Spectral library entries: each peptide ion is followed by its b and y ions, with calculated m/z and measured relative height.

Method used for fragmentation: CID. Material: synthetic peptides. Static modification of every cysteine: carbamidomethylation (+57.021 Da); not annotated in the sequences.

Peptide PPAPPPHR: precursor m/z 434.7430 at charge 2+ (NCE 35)
{175.119, 17} <y1>
{195.113, 10} <b2>
{253.645, 6} <y4++>
{266.150, 21} <b3>
{302.172, 100} <y5++>
{312.178, 1} <y2>
{337.690, 6} <y6++>
{363.203, 7} <b4>
{386.217, 69} <y7++>
{409.231, 10} <y3>
{460.255, 6} <b5>
{506.283, 17} <y4>
{557.308, 2} <b6>
{603.336, 59} <y5>
{674.373, 16} <y6>
{694.367, 18} <b7>
{771.426, 18} <y7>

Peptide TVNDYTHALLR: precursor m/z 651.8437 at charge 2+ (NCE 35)
{201.123, 4} <b2>
{288.203, 11} <y2>
{305.195, 3} <y5++>
{315.166, 4} <b3>
{401.287, 12} <y3>
{416.185, 4} <b7++>
{430.193, 10} <b4>
{437.251, 10} <y7++>
{472.324, 19} <y4>
{494.764, 11} <y8++>
{508.246, 5} <b9++>
{551.786, 100} <y9++>
{564.788, 3} <b10++>
{593.257, 6} <b5>
{601.320, 15} <y10++>
{609.383, 32} <y5>
{694.304, 3} <b6>
{710.431, 37} <y6>
{831.363, 10} <b7>
{873.494, 22} <y7>
{902.400, 10} <b8>
{988.521, 18} <y8>
{1015.484, 9} <b9>
{1102.564, 34} <y9>
{1128.568, 9} <b10>

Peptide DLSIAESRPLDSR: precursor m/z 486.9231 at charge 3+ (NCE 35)
{175.119, 1} <y1>
{189.093, 1} <y3++>
{229.118, 9} <b2>
{262.151, 5} <y2>
{294.161, 2} <y5++>
{316.150, 4} <b3>
{372.212, 2} <y6++>
{377.178, 1} <y3>
{415.728, 6} <y7++>
{429.234, 14} <b4>
{436.727, 9} <b8++>
{480.249, 6} <y8++>
{490.262, 1} <y4>
{500.271, 3} <b5>
{515.767, 100} <y9++>
{541.796, 1} <b10++>
{572.309, 13} <y10++>
{587.315, 9} <y5>
{599.309, 2} <b11++>
{615.826, 67} <y11++>
{629.314, 1} <b6>
{642.825, 1} <b12++>
{672.367, 1} <y12++>
{716.346, 1} <b7>
{743.416, 1} <y6>
{872.447, 1} <b8>

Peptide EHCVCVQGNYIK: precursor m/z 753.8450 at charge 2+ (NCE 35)
{260.197, 5} <y2>
{267.109, 18} <b2>
{393.157, 1} <b6++>
{411.229, 1} <y7++>
{423.260, 8} <y3>
{427.139, 18} <b3>
{457.186, 1} <b7++>
{491.245, 1} <y8++>
{526.208, 10} <b4>
{537.303, 6} <y4>
{542.719, 2} <b9++>
{594.325, 48} <y5>
{620.794, 7} <y10++>
{624.250, 6} <b10++>
{680.792, 4} <b11++>
{686.238, 7} <b5>
{689.324, 23} <y11++>
{722.383, 49} <y6>
{785.307, 14} <b6>
{821.452, 27} <y7>
{913.365, 14} <b7>
{970.387, 2} <b8>
{981.482, 100} <y8>
{1080.551, 51} <y9>
{1084.430, 4} <b9>
{1240.581, 82} <y10>
{1247.493, 7} <b10>
{1360.577, 9} <b11>
{1377.640, 1} <y11>

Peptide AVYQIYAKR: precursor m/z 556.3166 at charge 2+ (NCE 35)
{171.113, 1} <b2>
{175.119, 4} <y1>
{269.161, 1} <y4++>
{303.214, 4} <y2>
{334.176, 3} <b3>
{374.251, 9} <y3>
{389.732, 4} <y6++>
{462.235, 8} <b4>
{469.261, 1} <b8++>
{471.264, 100} <y7++>
{520.798, 9} <y8++>
{537.314, 40} <y4>
{575.319, 5} <b5>
{650.398, 31} <y5>
{738.382, 2} <b6>
{778.457, 21} <y6>
{809.419, 3} <b7>
{937.514, 1} <b8>
{941.520, 24} <y7>
{1040.589, 1} <y8>

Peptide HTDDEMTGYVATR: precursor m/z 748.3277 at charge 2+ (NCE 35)
{239.114, 18} <b2>
{276.167, 6} <y2>
{347.204, 20} <y3>
{354.141, 10} <b3>
{365.129, 6} <b6++>
{384.206, 8} <y7++>
{415.653, 10} <b7++>
{444.164, 7} <b8++>
{446.272, 17} <y4>
{469.168, 28} <b4>
{514.247, 8} <y9++>
{525.695, 6} <b9++>
{575.229, 4} <b10++>
{598.210, 27} <b5>
{609.336, 9} <y5>
{629.274, 11} <y11++>
{661.272, 14} <b12++>
{666.357, 51} <y6>
{767.405, 47} <y7>
{830.299, 14} <b7>
{887.320, 9} <b8>
{898.445, 35} <y8>
{1027.488, 45} <y9>
{1050.383, 14} <b9>
{1142.515, 32} <y10>
{1149.452, 17} <b10>
{1220.489, 4} <b11>
{1257.542, 100} <y11>
{1321.536, 11} <b12>
{1358.589, 45} <y12>